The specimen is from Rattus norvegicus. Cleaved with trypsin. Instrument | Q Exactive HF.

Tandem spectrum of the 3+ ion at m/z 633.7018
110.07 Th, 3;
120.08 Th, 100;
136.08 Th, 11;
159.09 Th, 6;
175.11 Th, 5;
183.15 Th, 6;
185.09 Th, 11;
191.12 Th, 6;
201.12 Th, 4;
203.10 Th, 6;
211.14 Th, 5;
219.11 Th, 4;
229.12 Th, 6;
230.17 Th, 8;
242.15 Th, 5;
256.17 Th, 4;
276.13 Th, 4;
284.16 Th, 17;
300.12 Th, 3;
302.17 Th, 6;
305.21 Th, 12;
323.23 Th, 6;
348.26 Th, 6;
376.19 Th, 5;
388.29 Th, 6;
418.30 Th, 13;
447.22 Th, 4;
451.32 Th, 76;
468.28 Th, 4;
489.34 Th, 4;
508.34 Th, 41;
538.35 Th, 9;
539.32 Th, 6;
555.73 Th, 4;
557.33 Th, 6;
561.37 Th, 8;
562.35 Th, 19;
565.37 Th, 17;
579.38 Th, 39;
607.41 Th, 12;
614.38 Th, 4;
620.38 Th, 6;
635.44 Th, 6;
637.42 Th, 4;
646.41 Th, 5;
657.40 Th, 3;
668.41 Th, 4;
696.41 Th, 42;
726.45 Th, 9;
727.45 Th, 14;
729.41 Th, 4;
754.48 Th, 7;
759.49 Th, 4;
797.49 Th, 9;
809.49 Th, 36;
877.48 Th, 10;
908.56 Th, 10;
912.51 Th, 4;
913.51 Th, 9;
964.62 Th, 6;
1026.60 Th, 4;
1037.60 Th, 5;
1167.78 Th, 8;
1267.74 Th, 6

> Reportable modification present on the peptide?
Modified: yes (a TMTpro tag on K15).

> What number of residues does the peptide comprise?
It contains 15 residues.

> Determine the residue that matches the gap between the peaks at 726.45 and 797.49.
A gap of 71.04 fits alanine (A), residue mass 71.04.

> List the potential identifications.
TTVLAAVAFLDAFQK[+304.2071]
Conf.: 99%

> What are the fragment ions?
120.08 F immonium, 175.11 a2, 185.09 b2-H2O, 191.12 int. AF-CO, 201.12 int. TV, 203.10 b2, 219.11 int. AF, 229.12 int. LD, 242.15 int. AAV, 256.17 int. LAA, 276.13 int. FQ, 284.16 b3-H2O, 302.17 b3, 305.21 tag ion, 376.19 int. FLD, 447.22 int. AFLD, 451.32 y1, 468.28 b5-H2O, 539.32 b6-H2O, 557.33 b6, 561.37 y2-H2O, 562.35 y2-NH3, 579.38 y2, 726.45 y3, 797.49 y4, 912.51 y5

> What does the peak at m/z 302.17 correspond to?
The annotation at m/z 302.17 is b3, which stands for the first 3 residues (TTV), charge 1+.

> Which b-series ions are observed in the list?
b2, b3 and b6.